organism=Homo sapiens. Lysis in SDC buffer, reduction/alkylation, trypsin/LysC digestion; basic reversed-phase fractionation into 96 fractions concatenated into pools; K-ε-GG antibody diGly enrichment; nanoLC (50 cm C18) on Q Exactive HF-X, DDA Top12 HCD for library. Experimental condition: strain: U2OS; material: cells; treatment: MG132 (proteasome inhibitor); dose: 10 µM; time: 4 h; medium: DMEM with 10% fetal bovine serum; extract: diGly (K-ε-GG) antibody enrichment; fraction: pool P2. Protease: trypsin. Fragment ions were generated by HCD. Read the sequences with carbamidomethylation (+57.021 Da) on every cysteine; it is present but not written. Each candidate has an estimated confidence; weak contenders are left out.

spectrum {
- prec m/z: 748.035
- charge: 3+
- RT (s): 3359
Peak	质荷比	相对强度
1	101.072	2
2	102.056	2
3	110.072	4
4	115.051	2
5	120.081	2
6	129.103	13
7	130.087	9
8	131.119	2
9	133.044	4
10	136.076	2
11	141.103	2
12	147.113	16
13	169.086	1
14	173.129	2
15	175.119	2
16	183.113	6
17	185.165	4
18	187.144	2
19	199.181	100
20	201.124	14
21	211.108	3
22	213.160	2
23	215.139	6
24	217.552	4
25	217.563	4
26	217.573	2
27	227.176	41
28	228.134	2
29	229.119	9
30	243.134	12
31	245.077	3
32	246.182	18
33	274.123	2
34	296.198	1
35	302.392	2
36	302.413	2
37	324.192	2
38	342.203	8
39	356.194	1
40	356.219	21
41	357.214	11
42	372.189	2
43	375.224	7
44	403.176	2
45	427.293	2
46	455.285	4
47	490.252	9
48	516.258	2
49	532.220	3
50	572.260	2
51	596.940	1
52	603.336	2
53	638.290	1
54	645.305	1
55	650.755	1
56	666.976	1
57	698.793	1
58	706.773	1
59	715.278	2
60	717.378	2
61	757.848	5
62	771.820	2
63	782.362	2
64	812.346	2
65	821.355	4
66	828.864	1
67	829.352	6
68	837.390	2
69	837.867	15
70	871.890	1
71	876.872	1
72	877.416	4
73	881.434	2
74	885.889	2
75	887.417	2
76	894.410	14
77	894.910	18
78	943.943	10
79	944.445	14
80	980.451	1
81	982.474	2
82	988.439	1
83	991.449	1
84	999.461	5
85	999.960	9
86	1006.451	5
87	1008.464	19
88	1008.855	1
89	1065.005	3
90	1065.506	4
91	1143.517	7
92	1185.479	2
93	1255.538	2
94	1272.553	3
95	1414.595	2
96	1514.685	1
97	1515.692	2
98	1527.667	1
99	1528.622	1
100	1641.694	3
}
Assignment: IIEVLCK[GG]EHECNIDEVK
Estimated confidence: 99%
Modifications: a diglycine remnant of ubiquitin on K7
Elemental formula: C94H156N26O33S2
Monoisotopic mass: 2241.0770 Da
Backbone bonds with an ion: 16 of 16
Organism: Homo sapiens
Precursor neutral mass: 2241.083 Da
Order not shown by the fragments: none
Labelled peaks:
imm. E	102.056
imm. H	110.072
y1-18	129.103
y1-17	130.087
imm. C(cam)	133.044
y1	147.113
int VL-28	185.165
a2	199.181
int EV-28	201.124
int EV-18	211.108
int VL	213.160
int IE-28	215.139
b2	227.176
int NI	228.134
int EV	229.119
int IE	243.134
int DE	245.077
y2	246.182
int LC	274.123
int IEV-18	324.192
int IEV	342.203
b3	356.219
y3-18	357.214
int K[GG]E	372.189
y3	375.224
int CK[GG]	403.176
a4	427.293
b4	455.285
y4	490.252
int LCK[GG]	516.258
int CK[GG]E	532.220
y9^2	572.260
y5	603.336
int K[GG]EHE	638.290
int LCK[GG]E	645.305
y6	717.378
y11^2	757.848
y12-18^2	828.864
y12-17^2	829.352
y12^2	837.867
y7	877.416
y13-17^2	885.889
y13^2	894.410
y13^2+i	894.910
y14^2	943.943
y14^2+i	944.445
y8-18	988.439
y15-18^2	999.461
y15-17^2	999.960
y8	1006.451
y15^2	1008.464
y16^2	1065.005
y16^2+i	1065.506
y9	1143.517
y10-17	1255.538
y10	1272.553
y11	1514.685
y11+i	1515.692